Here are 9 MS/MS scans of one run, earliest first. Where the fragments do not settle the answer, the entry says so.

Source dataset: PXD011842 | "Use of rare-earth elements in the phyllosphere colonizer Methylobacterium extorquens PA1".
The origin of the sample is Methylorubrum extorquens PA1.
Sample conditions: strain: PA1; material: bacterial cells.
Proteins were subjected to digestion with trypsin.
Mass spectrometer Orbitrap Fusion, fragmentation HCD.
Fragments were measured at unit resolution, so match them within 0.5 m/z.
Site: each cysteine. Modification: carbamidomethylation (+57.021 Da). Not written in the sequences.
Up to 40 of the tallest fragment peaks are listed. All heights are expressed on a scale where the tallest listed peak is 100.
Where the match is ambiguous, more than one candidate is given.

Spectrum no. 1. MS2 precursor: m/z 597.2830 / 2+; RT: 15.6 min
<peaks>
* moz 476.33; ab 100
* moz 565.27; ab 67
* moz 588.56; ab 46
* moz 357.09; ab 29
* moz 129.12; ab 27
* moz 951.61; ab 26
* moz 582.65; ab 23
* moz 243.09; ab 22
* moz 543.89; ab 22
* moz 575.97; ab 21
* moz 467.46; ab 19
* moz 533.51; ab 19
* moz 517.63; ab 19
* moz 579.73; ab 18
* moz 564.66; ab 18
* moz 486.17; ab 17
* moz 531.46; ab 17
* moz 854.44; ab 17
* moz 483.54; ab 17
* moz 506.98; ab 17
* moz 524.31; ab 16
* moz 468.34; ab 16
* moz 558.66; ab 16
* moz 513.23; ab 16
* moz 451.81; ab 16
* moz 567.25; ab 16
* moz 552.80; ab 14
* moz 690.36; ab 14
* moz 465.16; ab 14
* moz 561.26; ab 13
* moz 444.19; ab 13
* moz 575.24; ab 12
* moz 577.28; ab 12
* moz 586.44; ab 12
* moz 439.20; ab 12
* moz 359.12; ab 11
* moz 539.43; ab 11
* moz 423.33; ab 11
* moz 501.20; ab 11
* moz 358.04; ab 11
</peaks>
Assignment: AGNPSTM(ox)SGVTR
Assignment confidence: 90%
Species: Methylorubrum extorquens
Peak assignments: y9 2+ 476.33 | p-H2O 2+ 588.56 | b2 129.12 | y9 951.61 | b3 243.09 | y10 2+ 533.51 | y8 854.44

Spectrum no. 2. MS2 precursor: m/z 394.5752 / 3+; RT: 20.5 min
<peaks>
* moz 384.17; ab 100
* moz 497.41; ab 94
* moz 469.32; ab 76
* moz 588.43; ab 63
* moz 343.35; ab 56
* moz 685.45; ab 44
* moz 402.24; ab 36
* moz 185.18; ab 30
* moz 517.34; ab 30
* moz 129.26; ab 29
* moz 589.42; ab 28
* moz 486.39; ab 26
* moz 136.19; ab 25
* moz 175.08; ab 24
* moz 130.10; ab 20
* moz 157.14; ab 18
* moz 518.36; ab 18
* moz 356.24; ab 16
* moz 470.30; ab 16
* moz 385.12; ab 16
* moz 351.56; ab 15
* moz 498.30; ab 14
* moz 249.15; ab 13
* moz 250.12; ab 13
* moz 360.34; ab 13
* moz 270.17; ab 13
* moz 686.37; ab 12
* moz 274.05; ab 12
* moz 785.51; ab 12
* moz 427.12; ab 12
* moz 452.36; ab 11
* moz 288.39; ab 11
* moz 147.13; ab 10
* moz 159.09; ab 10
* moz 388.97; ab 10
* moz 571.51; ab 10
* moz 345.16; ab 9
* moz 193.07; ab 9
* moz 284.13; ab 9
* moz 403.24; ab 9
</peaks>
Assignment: RLNLPADKVR
Assignment confidence: 99%
Peak assignments: b3 384.17 | b4 497.41 | y5 588.43 | y6 2+ 343.35 | y6 685.45 | y3 402.24 | y4 517.34 | y5 isotope 589.42 | y1 175.08 | y1-H2O 157.14 | a3 356.24 | b3 isotope 385.12 | b4 isotope 498.30 | b4 2+ 249.15 | b2 270.17 | y6 isotope 686.37 | y2 274.05 | p-H2O 3+ 388.97 | y3 isotope 403.24

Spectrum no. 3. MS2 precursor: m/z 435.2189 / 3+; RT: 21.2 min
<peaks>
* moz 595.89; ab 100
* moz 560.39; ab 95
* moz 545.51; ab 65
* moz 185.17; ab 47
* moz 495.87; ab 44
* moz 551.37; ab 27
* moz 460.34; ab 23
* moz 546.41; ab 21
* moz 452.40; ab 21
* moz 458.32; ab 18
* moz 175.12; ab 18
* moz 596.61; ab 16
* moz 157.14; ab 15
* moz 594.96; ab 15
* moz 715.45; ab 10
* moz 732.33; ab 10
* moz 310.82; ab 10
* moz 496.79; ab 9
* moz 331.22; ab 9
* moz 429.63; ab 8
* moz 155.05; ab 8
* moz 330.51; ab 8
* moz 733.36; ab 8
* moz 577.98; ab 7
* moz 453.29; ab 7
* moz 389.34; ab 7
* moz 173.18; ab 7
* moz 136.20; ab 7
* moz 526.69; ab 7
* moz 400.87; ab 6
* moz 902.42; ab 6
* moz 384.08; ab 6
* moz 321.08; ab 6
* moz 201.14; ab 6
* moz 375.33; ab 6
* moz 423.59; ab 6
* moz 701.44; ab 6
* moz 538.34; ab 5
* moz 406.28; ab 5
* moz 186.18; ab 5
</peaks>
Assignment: LAEAGLEECRR
Assignment confidence: 99%
Peak assignments: y10 2+ 595.89 | y9 2+ 560.39 | b2 185.17 | y8 2+ 495.87 | y9-H2O 2+ 551.37 | y7 2+ 460.34 | y1 175.12 | a2 or y1-H2O 157.14 | y5-NH3 732.33 | y4 2+ 310.82 | y2 331.22 | p-H2O 3+ 429.63 | y7-NH3 902.42 | y5 2+ 375.33

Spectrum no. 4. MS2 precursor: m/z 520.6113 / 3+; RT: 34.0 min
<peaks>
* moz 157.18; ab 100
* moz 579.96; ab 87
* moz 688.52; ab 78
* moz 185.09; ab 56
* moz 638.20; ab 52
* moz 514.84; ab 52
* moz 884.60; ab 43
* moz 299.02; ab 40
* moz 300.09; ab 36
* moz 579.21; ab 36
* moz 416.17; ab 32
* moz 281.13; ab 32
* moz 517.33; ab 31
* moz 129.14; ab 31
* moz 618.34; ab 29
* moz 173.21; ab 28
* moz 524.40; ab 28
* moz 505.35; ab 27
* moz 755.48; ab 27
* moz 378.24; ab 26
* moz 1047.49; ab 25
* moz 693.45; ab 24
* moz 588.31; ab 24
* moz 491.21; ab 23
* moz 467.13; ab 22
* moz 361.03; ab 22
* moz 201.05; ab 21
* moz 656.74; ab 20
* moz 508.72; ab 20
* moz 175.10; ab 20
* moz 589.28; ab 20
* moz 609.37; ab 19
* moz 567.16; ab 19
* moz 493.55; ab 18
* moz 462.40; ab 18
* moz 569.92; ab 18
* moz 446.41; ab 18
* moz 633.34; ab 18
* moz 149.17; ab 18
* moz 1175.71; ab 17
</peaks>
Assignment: ALTVQYEHTAVATR
Assignment confidence: 99%
Species: Methylorubrum extorquens
Peak assignments: a2 157.18 | y12 2+ 688.52 | b2 185.09 | y11 2+ 638.20 | p-H2O 3+ 514.84 | y8 884.60 | y5 517.33 | y6 618.34 | y9 2+ 524.40 | y7 755.48 | y7 2+ 378.24 | y9 1047.49 | b13 2+ 693.45 | y10 2+ 588.31 | y1 175.10 | y4 446.41 | y10 1175.71

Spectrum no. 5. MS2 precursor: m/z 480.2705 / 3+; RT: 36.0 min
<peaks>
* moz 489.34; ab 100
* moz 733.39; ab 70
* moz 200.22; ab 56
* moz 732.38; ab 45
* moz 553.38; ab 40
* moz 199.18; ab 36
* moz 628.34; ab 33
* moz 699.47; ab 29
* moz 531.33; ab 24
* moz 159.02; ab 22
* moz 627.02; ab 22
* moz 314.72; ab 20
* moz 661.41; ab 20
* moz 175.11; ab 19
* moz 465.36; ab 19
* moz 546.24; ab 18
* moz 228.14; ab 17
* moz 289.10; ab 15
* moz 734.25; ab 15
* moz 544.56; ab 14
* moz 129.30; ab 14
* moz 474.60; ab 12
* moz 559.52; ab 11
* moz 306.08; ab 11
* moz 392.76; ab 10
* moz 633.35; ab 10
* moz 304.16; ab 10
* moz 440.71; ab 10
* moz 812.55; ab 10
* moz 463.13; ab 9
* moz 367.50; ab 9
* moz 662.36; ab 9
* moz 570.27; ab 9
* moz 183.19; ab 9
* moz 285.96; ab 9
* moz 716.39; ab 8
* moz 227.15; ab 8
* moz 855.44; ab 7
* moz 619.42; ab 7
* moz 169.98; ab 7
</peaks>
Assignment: WFKPVSYTVRR
Assignment confidence: 99%
Species: Methylorubrum extorquens
Peak assignments: y8 2+ 489.34 | y9 2+ 553.38 | y4 531.33 | imm. W 159.02 | y10 2+ 627.02 | y1 175.11 | p-H2O 3+ 474.60 | a2 306.08 | y7 2+ 440.71

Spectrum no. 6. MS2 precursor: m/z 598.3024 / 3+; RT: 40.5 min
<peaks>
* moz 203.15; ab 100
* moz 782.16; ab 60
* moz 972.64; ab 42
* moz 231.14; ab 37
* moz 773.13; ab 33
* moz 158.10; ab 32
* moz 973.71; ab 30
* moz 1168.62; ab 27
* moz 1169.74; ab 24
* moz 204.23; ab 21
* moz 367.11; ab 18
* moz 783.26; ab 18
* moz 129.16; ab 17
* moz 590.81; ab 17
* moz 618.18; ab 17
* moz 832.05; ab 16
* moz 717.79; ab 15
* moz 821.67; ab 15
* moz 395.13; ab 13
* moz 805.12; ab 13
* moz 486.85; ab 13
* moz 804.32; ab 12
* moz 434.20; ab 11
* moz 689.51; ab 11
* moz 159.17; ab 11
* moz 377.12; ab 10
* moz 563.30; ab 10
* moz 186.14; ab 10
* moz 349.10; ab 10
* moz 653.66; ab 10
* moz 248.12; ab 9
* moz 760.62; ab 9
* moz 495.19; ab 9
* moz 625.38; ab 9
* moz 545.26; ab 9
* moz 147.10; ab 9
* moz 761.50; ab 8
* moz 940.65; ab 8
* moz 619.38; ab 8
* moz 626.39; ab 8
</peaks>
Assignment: MVEAGHPVPDAAGIEATK
Assignment confidence: 99%
Peak assignments: a2 203.15 | y16 2+ 782.16 | y10 972.64 | b2 231.14 | y16-H2O 2+ or b16 2+ 773.13 | y10 isotope 973.71 | y12 1168.62 | y12 isotope 1169.74 | y1-H2O 129.16 | y6 618.18 | y15 2+ 717.79 | b8 821.67 | y10 2+ 486.85 | y7 689.51 | y13 2+ 653.66 | y2 248.12 | y8 760.62 | b6 625.38 | y1 147.10 | y6 isotope 619.38

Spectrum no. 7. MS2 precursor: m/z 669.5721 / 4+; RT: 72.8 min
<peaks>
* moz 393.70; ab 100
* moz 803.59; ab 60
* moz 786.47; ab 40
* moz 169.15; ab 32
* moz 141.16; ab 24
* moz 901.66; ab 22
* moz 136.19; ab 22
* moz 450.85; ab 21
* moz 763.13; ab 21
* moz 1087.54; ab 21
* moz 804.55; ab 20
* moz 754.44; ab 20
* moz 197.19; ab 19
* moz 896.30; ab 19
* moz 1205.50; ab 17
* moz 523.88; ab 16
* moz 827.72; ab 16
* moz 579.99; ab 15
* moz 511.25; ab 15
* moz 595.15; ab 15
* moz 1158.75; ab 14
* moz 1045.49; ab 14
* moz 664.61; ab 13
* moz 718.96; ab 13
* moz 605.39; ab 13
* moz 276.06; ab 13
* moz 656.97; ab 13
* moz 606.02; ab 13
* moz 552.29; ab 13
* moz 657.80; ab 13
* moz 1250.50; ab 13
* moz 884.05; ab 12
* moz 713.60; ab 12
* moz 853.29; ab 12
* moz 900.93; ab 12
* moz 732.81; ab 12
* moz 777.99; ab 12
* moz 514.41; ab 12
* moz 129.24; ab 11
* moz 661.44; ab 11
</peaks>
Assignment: VPAPDYVRDIGEIYDADPHFEEK
Assignment confidence: 90%
Peak assignments: y6 2+ 393.70 | y20 3+ 803.59 | y6 786.47 | a2 169.15 | y7 901.66 | imm. Y 136.19 | y9 1087.54 | b2 197.19 | y2 276.06 | b12 2+ 656.97 | y4 552.29 | y10 1250.50 | b13 2+ 713.60 | y18 3+ 732.81 | y1-H2O 129.24

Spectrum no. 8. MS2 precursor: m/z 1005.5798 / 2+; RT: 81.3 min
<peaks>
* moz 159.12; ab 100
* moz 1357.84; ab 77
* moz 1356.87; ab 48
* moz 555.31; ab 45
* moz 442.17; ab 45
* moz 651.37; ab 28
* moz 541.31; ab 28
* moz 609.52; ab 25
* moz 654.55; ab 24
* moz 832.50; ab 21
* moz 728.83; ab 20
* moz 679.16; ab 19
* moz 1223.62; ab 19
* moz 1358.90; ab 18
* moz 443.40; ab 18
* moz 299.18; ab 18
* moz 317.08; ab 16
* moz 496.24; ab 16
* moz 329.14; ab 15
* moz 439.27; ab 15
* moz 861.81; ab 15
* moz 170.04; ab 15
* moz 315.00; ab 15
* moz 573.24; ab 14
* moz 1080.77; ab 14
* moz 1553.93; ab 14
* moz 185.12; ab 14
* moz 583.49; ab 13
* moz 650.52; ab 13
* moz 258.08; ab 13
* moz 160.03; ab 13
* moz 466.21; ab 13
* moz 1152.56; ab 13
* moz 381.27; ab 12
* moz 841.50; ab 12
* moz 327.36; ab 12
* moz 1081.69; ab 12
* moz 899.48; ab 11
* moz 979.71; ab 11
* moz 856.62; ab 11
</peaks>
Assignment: ALDAALVPIGLTLADKDSVK
Assignment confidence: 60%
Peak assignments: y13 1356.87 | b6 555.31 | b5 442.17 | b7 654.55 | y14 2+ 728.83 | y13 2+ 679.16 | b2 185.12

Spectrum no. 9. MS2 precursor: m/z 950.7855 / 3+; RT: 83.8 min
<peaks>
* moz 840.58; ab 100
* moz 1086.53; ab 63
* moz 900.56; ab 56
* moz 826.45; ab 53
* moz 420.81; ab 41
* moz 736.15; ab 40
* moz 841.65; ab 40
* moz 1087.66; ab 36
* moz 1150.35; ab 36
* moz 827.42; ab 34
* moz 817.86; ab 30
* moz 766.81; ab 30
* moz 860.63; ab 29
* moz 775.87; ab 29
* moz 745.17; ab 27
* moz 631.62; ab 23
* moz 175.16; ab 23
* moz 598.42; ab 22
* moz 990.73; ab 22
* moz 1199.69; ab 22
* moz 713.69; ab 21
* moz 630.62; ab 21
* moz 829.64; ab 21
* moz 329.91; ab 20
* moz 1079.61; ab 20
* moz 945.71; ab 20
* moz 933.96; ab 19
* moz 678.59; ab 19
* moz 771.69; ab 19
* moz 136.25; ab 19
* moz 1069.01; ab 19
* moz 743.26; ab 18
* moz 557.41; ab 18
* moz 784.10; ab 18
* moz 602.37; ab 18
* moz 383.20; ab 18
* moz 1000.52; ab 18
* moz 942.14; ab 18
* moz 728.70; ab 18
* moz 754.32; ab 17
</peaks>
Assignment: LSDRDELASGDGTGNYIDMPNPLMLR
Assignment confidence: 90%
Species: Methylorubrum extorquens
Peak assignments: y7 840.58 | y9 1086.53 | b8 900.56 | b16 2+ 826.45 | y7 2+ 420.81 | b15-H2O 2+ 736.15 | y7 isotope 841.65 | y9 isotope 1087.66 | b15 2+ 745.17 | y1 175.16 | y10 1199.69 | imm. Y 136.25